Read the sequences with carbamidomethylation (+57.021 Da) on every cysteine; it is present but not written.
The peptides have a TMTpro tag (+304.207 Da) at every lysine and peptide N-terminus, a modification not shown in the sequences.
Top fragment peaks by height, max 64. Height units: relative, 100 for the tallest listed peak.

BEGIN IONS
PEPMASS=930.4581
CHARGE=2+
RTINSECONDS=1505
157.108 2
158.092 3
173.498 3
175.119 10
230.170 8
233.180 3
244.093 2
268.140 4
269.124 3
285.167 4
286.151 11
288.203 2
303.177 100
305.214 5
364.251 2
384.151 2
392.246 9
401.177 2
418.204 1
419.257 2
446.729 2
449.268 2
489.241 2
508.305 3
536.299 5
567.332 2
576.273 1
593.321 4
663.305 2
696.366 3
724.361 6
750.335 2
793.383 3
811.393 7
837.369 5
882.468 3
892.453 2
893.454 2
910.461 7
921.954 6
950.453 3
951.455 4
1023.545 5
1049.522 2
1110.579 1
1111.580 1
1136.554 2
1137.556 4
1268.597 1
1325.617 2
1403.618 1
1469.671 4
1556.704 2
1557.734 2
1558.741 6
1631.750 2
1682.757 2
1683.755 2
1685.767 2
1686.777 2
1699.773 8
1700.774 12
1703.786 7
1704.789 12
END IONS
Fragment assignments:
157.108 y1-H2O
158.092 y1-NH3
175.119 y1
244.093 int DQ
285.167 y2-H2O
286.151 y2-NH3
303.177 y2
305.214 tag ion
364.251 a1
392.246 b1
401.177 y3-NH3
418.204 y3
449.268 b2
489.241 y4
508.305 a3
536.299 b3
576.273 y5
593.321 b4
663.305 y6
696.366 a5
724.361 b5
750.335 y7
793.383 b6-H2O
811.393 b6
837.369 y8
882.468 a7
892.453 b7-H2O
893.454 b7-H2O 13C
910.461 b7
950.453 y9
951.455 y9 13C
1023.545 b8
1049.522 y10
1110.579 b9
1111.580 b9 13C
1136.554 y11
1557.734 b14
Ranked matches:
* SGSGMSVISSSSADQR [near certain]
Modified residues: only the fixed ones; Formula: C67[13C]7H127N21[15N]2O30S; Calculated mass: 1858.9015 Da; Mass error: +0.1 ppm; Cleavages seen: 15 of 15; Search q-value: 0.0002

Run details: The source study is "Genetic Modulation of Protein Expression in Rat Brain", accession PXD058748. The material is from Rattus norvegicus. Sample conditions: material: whole brain. The protease used was trypsin. How were the spectra acquired? On Orbitrap Fusion, using HCD.